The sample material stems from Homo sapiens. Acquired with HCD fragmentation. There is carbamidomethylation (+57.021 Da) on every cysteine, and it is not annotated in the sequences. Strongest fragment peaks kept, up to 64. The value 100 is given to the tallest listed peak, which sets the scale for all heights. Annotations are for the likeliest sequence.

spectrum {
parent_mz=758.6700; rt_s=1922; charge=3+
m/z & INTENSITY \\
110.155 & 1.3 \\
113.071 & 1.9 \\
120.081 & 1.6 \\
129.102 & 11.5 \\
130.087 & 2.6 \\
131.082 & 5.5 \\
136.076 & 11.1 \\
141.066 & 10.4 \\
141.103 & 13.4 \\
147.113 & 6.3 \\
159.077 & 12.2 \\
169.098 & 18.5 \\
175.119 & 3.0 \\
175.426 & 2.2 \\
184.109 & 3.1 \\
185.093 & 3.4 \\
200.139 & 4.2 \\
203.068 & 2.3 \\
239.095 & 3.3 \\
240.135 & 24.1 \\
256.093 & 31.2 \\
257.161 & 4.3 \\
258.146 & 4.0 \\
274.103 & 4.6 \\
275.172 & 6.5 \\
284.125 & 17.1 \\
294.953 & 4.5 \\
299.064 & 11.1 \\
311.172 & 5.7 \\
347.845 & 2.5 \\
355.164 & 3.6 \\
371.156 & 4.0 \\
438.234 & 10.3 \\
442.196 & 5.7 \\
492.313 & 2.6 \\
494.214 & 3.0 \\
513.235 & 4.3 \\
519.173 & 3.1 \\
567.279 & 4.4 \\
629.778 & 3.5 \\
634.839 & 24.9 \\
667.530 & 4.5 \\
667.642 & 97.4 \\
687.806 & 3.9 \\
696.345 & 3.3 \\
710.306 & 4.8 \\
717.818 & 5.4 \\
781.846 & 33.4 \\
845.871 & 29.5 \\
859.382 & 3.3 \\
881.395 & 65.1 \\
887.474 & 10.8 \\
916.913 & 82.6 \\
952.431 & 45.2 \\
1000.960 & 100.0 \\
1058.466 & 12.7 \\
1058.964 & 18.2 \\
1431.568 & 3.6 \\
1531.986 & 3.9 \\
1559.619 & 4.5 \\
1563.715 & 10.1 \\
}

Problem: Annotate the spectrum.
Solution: 129.102 [y1-H2O], 130.087 [y1-NH3], 131.082 [a2], 136.076 [imm(Y)], 141.066 [b2-H2O], 141.103 [internal-PA-CO], 147.113 [y1], 159.077 [b2], 169.098 [internal-PA], 203.068 [internal-SD], 240.135 [internal-PAA], 256.093 [b3-H2O], 257.161 [y2-H2O], 258.146 [y2-NH3], 274.103 [b3], 275.172 [y2], 284.125 [internal-DPA], 311.172 [internal-PAAA], 355.164 [internal-DPAA], 371.156 [b4], 438.234 [y3], 442.196 [b5], 513.235 [b6], 567.279 [y4], 667.642 [y17^3], 687.806 [y10^2], 781.846 [y12^2], 845.871 [y13^2], 859.382 [y6], 881.395 [y14^2], 916.913 [y15^2], 952.431 [y16^2], 1000.960 [y17^2], 1058.466 [y18^2], 1058.964 [y18^2 M+1]

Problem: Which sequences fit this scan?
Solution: ASDPAAAQGMTREEYEEYQK
Match probability: 0.90
Other possibilities: none